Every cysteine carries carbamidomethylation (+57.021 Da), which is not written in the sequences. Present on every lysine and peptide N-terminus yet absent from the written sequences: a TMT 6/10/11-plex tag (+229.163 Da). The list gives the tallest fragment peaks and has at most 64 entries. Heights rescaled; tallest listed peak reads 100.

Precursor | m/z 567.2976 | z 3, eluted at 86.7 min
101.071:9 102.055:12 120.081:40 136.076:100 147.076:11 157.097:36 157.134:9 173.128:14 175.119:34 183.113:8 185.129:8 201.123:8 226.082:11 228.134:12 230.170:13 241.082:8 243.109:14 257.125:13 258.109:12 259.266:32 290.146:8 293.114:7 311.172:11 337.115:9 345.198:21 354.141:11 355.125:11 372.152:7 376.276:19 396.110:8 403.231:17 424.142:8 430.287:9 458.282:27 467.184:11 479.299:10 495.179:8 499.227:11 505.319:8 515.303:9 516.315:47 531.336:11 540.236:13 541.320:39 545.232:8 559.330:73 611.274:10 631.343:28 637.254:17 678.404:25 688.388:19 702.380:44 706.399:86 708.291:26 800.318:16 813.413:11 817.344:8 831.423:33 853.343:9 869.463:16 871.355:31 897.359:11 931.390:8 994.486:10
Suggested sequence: DLTFYEADLLDR [0.99]
Calculated monoisotopic mass: 1698.8668 Da | Precursor error: +2.5 ppm | Bonds covered: 11 of 11 | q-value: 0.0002 | From protein: UDP-glucose 4-epimerase (galE, P55180) | Protein positions: 51-62 | Organism: Bacillus subtilis | Order not fixed by the main ion series: none
Explained peaks: 102.055: imm E, 120.081: imm F, 136.076: imm Y, 175.119: y1, 230.170: cleaved tag, 290.146: y2, 293.114: YE internal, 345.198: b1, 403.231: y3, 430.287: a2, 458.282: b2, 516.315: y4, 531.336: a3, 541.320: b3-18, 559.330: b3, 631.343: y5, 678.404: a4, 688.388: b4-18, 702.380: y6, 706.399: b4, 813.413: y7-18, 831.423: y7, 869.463: b5, 994.486: y8

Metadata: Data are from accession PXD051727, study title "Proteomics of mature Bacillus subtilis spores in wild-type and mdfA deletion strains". Sample organism: Bacillus subtilis PY79. Experimental condition: strain: PY79; material: mature spores; extract: high pH reversed-phase peptide fraction; fraction: 2. Protease for the digest: trypsin. Instrument = Orbitrap Fusion.